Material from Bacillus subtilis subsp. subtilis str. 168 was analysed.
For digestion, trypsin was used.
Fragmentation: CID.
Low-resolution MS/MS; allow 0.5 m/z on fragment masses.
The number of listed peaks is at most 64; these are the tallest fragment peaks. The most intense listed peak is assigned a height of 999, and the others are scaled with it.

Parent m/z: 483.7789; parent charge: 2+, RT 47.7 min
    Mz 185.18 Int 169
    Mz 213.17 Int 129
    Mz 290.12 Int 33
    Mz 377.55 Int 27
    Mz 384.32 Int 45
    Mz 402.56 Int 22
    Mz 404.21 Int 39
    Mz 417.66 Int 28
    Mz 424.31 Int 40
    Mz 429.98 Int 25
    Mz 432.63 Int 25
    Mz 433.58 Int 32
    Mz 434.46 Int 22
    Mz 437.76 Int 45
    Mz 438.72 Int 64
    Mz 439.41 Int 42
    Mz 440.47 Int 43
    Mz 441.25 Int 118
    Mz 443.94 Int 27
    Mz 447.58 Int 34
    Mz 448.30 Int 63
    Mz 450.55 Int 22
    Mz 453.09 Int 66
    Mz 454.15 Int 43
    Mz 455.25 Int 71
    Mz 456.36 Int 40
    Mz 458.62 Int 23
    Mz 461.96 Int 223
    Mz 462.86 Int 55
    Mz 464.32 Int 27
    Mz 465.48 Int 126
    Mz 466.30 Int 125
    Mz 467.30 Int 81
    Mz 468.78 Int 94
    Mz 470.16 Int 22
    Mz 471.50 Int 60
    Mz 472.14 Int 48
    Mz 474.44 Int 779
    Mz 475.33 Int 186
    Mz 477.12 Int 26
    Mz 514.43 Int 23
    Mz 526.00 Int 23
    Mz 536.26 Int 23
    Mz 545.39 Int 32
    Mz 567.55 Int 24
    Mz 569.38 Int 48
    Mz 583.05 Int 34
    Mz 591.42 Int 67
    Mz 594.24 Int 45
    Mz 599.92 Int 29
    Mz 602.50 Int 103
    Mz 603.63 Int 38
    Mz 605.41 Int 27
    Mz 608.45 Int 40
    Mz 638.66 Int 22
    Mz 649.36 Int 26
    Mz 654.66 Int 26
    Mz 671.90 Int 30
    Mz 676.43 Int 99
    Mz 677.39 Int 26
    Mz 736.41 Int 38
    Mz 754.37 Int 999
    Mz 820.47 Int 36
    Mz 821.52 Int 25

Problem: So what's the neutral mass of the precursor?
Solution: 965.543 Da, which is the difference m/z − 1.00728 multiplied by 2.

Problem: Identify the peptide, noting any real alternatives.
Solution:
- VIYTLTEK (confidence 95%)

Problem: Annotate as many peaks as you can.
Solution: 185.18 a2, 213.17 b2, 474.44 precursor-18(2+), 591.42 y5, 736.41 y6-18, 754.37 y6, 820.47 b7, 821.52 b7 13C

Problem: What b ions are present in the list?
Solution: b2 and b7.